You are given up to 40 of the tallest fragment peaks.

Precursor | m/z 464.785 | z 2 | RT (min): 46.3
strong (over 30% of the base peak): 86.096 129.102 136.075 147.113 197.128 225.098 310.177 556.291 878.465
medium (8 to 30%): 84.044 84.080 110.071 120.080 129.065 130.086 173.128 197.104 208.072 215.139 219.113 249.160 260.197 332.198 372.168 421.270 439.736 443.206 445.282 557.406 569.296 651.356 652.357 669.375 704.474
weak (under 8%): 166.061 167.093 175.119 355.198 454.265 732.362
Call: SHFALILK
Confidence: high
PTMs: none
Chemical formula: C45H73N11O10
Calculated mass: 927.5542 Da
Bond coverage: 7 of 7
Species: Toxoplasma gondii
Measured neutral mass: 927.555 Da
Assignments:
147.11: y1
260.20: y2
557.41: y5
704.47: y6
421.27: y7²⁺
225.10: b2
372.17: b3
443.21: b4
556.29: b5
669.38: b6
129.10: y1-H2O
130.09: y1-NH3
197.10: a2
219.11: internal FA
332.20: internal FAL
445.28: internal FALI
84.08: immonium K-NH3
86.10: immonium L/I
110.07: immonium H
120.08: immonium F

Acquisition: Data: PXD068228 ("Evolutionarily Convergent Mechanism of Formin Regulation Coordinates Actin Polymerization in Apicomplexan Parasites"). Species of origin: Toxoplasma gondii ME49. The study asks how formin 1 (FRM1) in Toxoplasma gondii is positioned at the parasite apex and regulated during the switch from intracellular replication to motility. Proteins bound to beads, likely co-purifying with FRM1, were identified by mass spectrometry; this revealed a complex with a protein methyltransferase. Recorded for this sample: strain: ME49; extract: in-gel tryptic digest. Protein digestion was performed with trypsin. The experiment used Orbitrap Eclipse as its mass spectrometer.